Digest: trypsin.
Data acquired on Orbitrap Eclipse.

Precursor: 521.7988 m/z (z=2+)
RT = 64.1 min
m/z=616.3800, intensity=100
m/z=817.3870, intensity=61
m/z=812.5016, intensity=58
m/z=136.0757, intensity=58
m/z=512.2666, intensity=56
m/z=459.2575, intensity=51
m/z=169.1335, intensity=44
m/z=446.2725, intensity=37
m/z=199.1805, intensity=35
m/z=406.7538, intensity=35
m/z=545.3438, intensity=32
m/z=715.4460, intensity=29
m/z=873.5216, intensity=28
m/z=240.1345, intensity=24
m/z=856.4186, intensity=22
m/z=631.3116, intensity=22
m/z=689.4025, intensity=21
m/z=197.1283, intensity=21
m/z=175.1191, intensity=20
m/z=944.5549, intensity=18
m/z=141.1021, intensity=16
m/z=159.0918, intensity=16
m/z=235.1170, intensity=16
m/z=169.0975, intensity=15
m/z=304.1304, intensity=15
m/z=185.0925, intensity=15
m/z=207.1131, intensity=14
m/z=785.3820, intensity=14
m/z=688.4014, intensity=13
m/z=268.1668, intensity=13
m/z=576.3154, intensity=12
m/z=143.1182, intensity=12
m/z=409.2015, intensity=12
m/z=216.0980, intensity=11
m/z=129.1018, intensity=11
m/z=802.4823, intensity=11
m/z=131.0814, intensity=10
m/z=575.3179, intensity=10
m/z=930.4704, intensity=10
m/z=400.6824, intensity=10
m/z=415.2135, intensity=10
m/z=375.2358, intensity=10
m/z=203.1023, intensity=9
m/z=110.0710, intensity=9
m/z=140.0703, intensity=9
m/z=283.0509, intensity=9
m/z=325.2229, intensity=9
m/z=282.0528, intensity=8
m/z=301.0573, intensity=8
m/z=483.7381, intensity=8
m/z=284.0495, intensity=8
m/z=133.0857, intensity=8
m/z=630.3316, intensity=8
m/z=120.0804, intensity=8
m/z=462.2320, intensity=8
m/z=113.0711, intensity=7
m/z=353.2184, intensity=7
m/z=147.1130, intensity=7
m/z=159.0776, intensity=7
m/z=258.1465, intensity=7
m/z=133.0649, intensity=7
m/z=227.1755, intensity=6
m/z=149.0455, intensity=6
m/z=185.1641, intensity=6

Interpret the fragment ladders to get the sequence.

For the precursor at m/z 521.7988 in charge state 2+, the neutral mass is 1041.583 Da.

y-ion series, C-terminus onward, starting at 19.018 (water plus a proton):
y1 175.1191: +156.1013 = R
y3 375.2358: +200.1167 = a gap (could be L/I + S, or T + V, in either order)
y4 446.2725: +71.0367 = A
y5 545.3438: +99.0713 = V
y6 616.3800: +71.0362 = A
y7 715.4460: +99.0660 = V
y8 812.5016: +97.0556 = P
Difference between MH+ and the last y ion: 230.09 = a gap (could be E + T, in either order)

So far the sequence reads [230.09]PVAVA[200.1167]R, with masses in place of the unread parts.

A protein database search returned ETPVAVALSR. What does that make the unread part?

ET accounts for the 230.09 gap (calc. 230.090).
LS accounts for the 200.1167 gap (calc. 200.116).
Total: 1041.582 Da calculated, 1041.583 Da from the precursor.

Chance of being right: 99%
Assigned peaks: 616.38 = y(6), 812.50 = y(8), 446.27 = y(4), 406.75 = y(8) 2+, 545.34 = y(5), 715.45 = y(7), 175.12 = y(1), 268.17 = PVA internal, 375.24 = y(3), 203.10 = a(2)
Another precursor seems to contribute: GTYAVSQAC[Carbamidomethyl]IPHMK, 3+, precursor 521.59. Ions: 147.11 = y(1), 159.08 = b(2), 415.21 = y(3), 512.27 = y(4), 785.38 = y(6), 856.42 = y(7)